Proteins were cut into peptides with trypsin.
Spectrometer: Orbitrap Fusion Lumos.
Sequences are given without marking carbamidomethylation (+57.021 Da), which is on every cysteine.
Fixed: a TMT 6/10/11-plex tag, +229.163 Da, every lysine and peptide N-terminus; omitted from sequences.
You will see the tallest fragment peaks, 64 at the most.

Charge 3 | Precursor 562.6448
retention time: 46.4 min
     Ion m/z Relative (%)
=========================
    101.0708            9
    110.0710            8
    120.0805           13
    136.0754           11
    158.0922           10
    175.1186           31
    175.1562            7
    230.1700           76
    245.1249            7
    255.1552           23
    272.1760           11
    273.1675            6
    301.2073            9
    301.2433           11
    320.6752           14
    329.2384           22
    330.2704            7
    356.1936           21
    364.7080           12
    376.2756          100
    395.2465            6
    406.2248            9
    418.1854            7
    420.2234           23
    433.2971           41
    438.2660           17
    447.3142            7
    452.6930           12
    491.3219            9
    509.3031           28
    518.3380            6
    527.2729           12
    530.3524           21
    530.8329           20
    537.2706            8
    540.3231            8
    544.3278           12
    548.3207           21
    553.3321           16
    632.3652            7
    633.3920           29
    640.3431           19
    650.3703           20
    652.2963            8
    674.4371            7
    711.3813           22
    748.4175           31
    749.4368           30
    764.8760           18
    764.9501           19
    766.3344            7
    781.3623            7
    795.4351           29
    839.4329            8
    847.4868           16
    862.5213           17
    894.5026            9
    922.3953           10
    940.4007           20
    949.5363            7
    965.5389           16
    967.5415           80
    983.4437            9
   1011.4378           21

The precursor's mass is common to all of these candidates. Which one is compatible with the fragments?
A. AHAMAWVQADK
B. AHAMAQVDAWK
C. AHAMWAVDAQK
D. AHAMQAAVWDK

Option: B; peptide: AHAMAQVDAWK. Count of matched b and y ions: 9 for A, 15 for B, 7 for C and 10 for D.

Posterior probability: 0.99
Peaks accounted for:
Q immonium: 101.0708
H immonium: 110.0710
intact tag: 230.1700
b3^2: 255.1552
y2-NH3^2: 273.1675
b1: 301.2073
b4^2: 320.6752
b5^2: 356.1936
y1: 376.2756
b6^2: 420.2234
b2: 438.2660
b3: 509.3031
b8^2: 527.2729
y3: 633.3920
b4: 640.3431
b5: 711.3813
y4: 748.4175
b6: 839.4329
y5: 847.4868